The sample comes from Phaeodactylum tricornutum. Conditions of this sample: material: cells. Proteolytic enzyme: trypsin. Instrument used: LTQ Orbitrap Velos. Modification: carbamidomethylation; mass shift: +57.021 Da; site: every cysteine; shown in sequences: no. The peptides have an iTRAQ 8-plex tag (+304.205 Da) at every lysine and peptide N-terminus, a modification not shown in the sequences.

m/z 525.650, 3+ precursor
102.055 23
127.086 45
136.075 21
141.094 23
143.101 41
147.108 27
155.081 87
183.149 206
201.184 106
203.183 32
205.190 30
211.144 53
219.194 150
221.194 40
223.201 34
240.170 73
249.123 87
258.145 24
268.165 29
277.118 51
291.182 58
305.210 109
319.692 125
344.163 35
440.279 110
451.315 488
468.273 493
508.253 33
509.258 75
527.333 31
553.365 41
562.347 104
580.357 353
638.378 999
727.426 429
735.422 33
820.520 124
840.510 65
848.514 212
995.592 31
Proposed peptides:
  YIGPIFEK: 0.99
Calculated monoisotopic mass: 1573.9329 Da
Cleavages seen: 6 of 7
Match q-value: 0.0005
Protein match: Thioredoxin (Trx-h1, B7G0C9)
Position in protein: 37-44
Precursor neutral mass: 1573.928 Da
Residues the ladder does not order: I2-G3
Peak identities: 638.378 -> b3, 468.273 -> b1, 451.315 -> y1, 727.426 -> y3, 580.357 -> y2, 848.514 -> b5, 183.149 -> int. PI-CO, 820.520 -> a5, 440.279 -> a1, 305.210 -> cleaved tag, 562.347 -> y2-H2O, 249.123 -> int. FE-CO, 155.081 -> int. GP, 840.510 -> y4, 211.144 -> int. PI, 277.118 -> int. FE, 127.086 -> int. GP-CO, 553.365 -> a2, 268.165 -> int. IGP, 102.055 -> immonium E, 136.075 -> immonium Y